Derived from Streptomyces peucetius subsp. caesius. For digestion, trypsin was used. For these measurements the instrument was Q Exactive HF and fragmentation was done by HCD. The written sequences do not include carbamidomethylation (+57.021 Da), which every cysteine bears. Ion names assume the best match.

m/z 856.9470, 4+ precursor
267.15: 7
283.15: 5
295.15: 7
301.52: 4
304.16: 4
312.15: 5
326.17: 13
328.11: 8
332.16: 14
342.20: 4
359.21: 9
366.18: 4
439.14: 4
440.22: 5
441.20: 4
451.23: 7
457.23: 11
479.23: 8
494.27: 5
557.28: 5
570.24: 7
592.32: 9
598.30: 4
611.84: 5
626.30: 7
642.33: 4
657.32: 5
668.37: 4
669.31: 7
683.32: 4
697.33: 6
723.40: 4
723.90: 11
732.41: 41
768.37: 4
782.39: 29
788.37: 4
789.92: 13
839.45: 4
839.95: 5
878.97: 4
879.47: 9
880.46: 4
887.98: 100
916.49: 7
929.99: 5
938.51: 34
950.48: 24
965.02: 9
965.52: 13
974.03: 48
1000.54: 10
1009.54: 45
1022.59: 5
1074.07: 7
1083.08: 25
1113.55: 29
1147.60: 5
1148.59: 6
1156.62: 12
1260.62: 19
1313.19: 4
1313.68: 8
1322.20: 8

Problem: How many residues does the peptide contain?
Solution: Residue count: 31.

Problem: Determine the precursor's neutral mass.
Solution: First m/z − 1.00728, then × 4: 3423.759 Da.

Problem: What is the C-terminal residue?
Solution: The residue is arginine (R).

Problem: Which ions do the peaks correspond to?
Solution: y16++ = 887.98; y18++ = 974.03; y19++ = 1009.54; y13++ = 732.41; y17++ = 938.51; b10 = 1113.55; b7 = 782.39; y20++ = 1083.08; b9 = 950.48; b11 = 1260.62; int PAY = 332.16; int PDL = 326.17; y14++ = 789.92; y18-NH3++ = 965.52; y21++ = 1156.62; y13-NH3++ = 723.90; b4 = 457.23; y19-H2O++ = 1000.54; y16+++ = 592.32; y16-NH3++ = 879.47; y3 = 359.21; y18-H2O++ = 965.02; y24-NH3++ = 1313.68; int DPD = 328.11; int PAYF = 479.23; y24++ = 1322.20; y20-H2O++ = 1074.07; int FF = 295.15; b6 = 669.31; int FF-CO = 267.15; int PAYFF = 626.30; int AELH = 451.23; int PAYFFA = 697.33; int PVDQ = 440.22; y11++ = 611.84; int PDLPAY = 657.32; y21-H2O++ = 1147.60; y9 = 1022.59; y15++ 13C = 839.95; int PDLPA = 494.27; y17-NH3++ = 929.99; int PVD = 312.15; y24-H2O++ = 1313.19; y12++ = 668.37; y15++ = 839.45; int FFA = 366.18; y6-NH3 = 642.33; int VEDP = 441.20; b3 = 342.20; y16-H2O++ = 878.97; y13-H2O++ = 723.40

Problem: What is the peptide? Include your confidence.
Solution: LVEDPDLPAYFFAATPVDQLAELHLGSRPSR
P(correct): 99%
Not ruled out: none